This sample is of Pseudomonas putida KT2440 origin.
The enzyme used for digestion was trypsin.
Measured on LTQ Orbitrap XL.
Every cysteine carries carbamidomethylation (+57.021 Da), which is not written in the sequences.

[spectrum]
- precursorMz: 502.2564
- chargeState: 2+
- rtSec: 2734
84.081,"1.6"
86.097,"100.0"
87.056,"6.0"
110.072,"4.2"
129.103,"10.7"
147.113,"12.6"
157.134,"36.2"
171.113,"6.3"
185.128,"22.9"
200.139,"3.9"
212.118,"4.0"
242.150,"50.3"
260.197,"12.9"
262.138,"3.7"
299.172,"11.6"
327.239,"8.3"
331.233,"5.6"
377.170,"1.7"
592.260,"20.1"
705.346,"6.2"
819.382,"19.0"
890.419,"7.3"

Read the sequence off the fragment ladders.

For precursor m/z 502.2564 and charge 2+: neutral mass 1002.498 Da.

y series, read from the C-terminus, beginning at water plus a proton (19.018):
y1 147.113: +128.095 = K
y2 262.138: +115.025 = D
y3 377.170: +115.032 = D
y5 592.260: +215.090 = a gap that fits N + T, or Q + S (order open)
y6 705.346: +113.086 = L/I
y7 819.382: +114.036 = N
y8 890.419: +71.037 = A
From the final y ion to the full peptide (MH+): 113.09 = L/I

Stepping through the b ions from the N-terminus, beginning from a proton (1.007):
b2 185.128: +184.121 = a gap that fits A + L/I (order open)
b3 299.172: +114.044 = N

Putting the steps together: LANL[215.090 Da]DDK. This is not a full sequence. I and L are not distinguished.

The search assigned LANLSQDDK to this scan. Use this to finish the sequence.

215.090 Da is SQ, whose residues add up to 215.091.
Whole peptide: calculated 1002.498 Da, measured 1002.498.

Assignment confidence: very strong
Ion assignments:
ion	m/z
immonium L/I	86.097
a2	157.134
b2	185.128
y5	592.260
y7	819.382
y1	147.113
b3	299.172
y1-H2O	129.103
y8	890.419
y6	705.346
immonium N	87.056
y2	262.138
y3	377.170
immonium K-NH3	84.081